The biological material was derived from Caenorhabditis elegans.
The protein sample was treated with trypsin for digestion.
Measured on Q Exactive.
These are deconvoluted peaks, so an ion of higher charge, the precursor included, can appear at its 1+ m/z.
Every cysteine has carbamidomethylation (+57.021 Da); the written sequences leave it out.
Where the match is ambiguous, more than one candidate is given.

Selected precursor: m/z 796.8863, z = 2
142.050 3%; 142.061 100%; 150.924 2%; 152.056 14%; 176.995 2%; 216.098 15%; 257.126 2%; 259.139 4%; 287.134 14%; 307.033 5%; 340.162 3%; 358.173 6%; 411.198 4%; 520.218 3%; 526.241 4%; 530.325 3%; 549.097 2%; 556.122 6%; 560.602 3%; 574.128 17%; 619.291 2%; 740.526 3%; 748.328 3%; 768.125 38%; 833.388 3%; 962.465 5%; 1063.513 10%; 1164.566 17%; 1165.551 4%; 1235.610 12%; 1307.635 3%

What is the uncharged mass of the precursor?
With 1.00728 as the proton mass, (m/z − 1.00728) × 2 = 1591.758 Da.

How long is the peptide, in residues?
Residues: 16.

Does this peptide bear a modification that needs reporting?
None.

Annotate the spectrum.
520.22 y4 | 619.29 y5 +V | 748.33 y6 +E | 962.47 y8 +TI | 1063.51 y9 +T | 1164.57 y10 +T | 1235.61 y11 +A | 216.10 b3 +TGG | 287.13 b4 +A | 358.17 b5 +A | 340.16 b5-H2O | 411.20 b6-H2O | 259.14 a4 | 257.13 GGAA internal

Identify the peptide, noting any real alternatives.
1. TGGAAATTTIEVEDEK (prob. 99%)

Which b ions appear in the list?
b3, b4 and b5.

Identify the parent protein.
DZF domain-containing protein (zfr-1, E9RKC7), residues 285 to 300.